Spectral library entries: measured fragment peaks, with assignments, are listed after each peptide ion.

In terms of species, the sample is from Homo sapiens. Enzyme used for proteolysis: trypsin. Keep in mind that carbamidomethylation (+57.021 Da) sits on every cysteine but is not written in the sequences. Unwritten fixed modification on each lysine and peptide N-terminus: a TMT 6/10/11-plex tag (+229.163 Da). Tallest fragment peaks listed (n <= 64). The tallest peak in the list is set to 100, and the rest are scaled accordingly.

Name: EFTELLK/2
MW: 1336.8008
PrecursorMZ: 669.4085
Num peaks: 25
101.72 7
108.11 7
136.54 7
139.14 7
175.12 16
188.16 8
225.26 7
230.17 100 whole tag
312.42 7
331.22 14 a1
352.90 8
359.21 55 b1
376.28 44 y1
488.00 7
489.36 10 y2
506.28 14 b2
602.44 12 y3
736.37 32 b4
762.84 7
849.46 35 b5
962.53 9 b6
979.60 12 y6
1108.64 10
1124.95 9
1180.67 16
Reliability: 98%

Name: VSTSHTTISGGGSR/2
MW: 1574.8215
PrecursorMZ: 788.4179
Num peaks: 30
158.09 8 y1-NH3
173.15 6
175.12 31 y1
230.17 100 whole tag
301.24 48 a1
329.24 30 b1
416.27 20 b2
433.21 6 y5
517.32 9 b3
520.25 7 y6
541.64 5
604.35 6 b4
653.56 5
690.49 39
692.47 6
728.45 6
734.37 6 y8
741.41 6 b5
771.46 29
835.43 21 y9
943.50 6 b7
972.49 18 y10
1160.55 8 y12
1191.92 6
1247.60 34 y13
1346.66 8
1417.69 22
1418.74 36
1419.71 6
1421.72 40
Reliability: 99%

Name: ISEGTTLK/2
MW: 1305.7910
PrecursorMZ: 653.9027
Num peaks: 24
110.07 22
158.11 3
173.15 4
230.17 100 whole tag
315.26 25 a1
343.25 21 b1
376.28 29 y1
383.58 3
384.94 3
416.95 3
430.29 14 b2
489.36 5 y2
559.33 11 b3
689.40 5
748.47 15 y5
750.38 3
800.43 3 b6-H2O
818.45 3 b6
877.52 4 y6
931.53 4 b7
964.55 30 y7
1077.64 5
1148.68 10
1151.69 13
Reliability: 99%

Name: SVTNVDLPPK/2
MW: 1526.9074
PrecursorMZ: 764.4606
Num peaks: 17
138.76 18
143.84 15
224.72 29
230.17 77 whole tag
317.20 20 b1
374.72 17
376.27 30 y1
380.47 18
388.28 21 a2
405.32 16
451.18 19
570.38 90 y3
631.36 20 b4
683.47 21 y4
730.18 22
845.46 100 b6
958.55 18 b7
Reliability: 99%